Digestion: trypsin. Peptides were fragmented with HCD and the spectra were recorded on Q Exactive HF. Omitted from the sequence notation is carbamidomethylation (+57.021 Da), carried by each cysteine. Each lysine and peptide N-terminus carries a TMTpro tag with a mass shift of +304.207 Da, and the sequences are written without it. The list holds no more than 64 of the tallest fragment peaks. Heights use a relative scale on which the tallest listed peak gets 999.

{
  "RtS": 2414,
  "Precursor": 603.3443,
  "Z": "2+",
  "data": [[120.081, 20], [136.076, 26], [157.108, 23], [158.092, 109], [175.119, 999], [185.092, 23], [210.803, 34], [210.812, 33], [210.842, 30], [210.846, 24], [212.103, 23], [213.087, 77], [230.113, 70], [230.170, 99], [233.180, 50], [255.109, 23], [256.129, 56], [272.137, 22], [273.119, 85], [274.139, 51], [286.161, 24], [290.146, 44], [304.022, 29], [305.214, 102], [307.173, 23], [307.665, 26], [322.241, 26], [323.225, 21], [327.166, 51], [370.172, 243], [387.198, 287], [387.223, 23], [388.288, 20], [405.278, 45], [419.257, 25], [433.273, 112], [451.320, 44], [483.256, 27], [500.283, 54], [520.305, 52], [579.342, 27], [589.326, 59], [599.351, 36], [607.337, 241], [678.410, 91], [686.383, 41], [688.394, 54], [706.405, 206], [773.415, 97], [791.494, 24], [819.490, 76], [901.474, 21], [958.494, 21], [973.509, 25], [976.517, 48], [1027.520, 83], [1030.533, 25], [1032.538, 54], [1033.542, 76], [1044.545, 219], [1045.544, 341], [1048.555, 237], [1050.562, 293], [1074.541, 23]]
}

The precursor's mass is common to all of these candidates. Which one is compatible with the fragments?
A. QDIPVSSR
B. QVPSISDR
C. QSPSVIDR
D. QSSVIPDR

Choose D, QSSVIPDR. The number of matched b and y ions is 3 for A, 4 for B, 7 for C and 12 for D.

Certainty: high
Ions assigned: 175.119 y1 | 387.198 y3 | 370.172 y3-17 | 607.337 b3 | 706.405 b4 | 433.273 b1 | 158.092 y1-17 | 305.214 cleaved tag | 773.415 y7 | 678.410 a4 | 273.119 y2-17 | 213.087 int PD | 819.490 b5 | 589.326 b3-18 | 256.129 int SSV-18 | 688.394 b4-18 | 500.283 y4 | 520.305 b2 | 274.139 int SSV | 405.278 a1 | 290.146 y2 | 686.383 y6 | 599.351 y5 | 579.342 a3 | 483.256 y4-17 | 791.494 a5 | 157.108 y1-18 | 185.092 int PD-28 | 387.223 int SSVI | 272.137 y2-18